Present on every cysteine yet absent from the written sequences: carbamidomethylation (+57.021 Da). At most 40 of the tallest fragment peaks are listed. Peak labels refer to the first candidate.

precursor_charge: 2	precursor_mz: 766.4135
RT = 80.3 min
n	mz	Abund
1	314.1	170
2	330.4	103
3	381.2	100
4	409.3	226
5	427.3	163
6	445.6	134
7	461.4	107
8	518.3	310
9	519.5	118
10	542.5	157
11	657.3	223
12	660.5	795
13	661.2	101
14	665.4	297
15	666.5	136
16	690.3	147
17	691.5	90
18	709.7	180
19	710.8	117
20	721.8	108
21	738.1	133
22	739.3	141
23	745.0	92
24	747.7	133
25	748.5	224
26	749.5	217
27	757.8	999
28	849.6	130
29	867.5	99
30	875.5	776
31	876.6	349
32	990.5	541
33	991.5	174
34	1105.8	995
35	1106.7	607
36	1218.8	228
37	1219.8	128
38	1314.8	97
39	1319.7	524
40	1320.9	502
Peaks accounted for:
* 314.1 = b3
* 409.3 = b4-H2O
* 427.3 = b4
* 461.4 = y4
* 518.3 = y5
* 519.5 = y5 iso1
* 542.5 = b5
* 657.3 = b6
* 660.5 = y12(2+)
* 665.4 = y6
* 666.5 = y6 iso1
* 757.8 = p-H2O(2+)
* 849.6 = b8-H2O
* 867.5 = b8
* 875.5 = y8
* 876.6 = y8 iso1
* 990.5 = y9
* 991.5 = y9 iso1
* 1105.8 = y10
* 1106.7 = y10 iso1
* 1218.8 = y11
* 1219.8 = y11 iso1
* 1314.8 = b12
* 1319.7 = y12
* 1320.9 = y12 iso1
Shortlist:
* LVTIDDPIFGGWAK, 0.99
Formula: C73H110N16O20 | Precursor mass error: +2.8 ppm | Share of listed intensity explained: 81% | Backbone bonds with an ion: 9 of 13 | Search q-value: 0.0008 | Neutral mass: 1530.812 Da

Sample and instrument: The sample was digested using trypsin. Instrument: LTQ Orbitrap Elite. Low-resolution MS/MS; allow 0.5 m/z on fragment masses.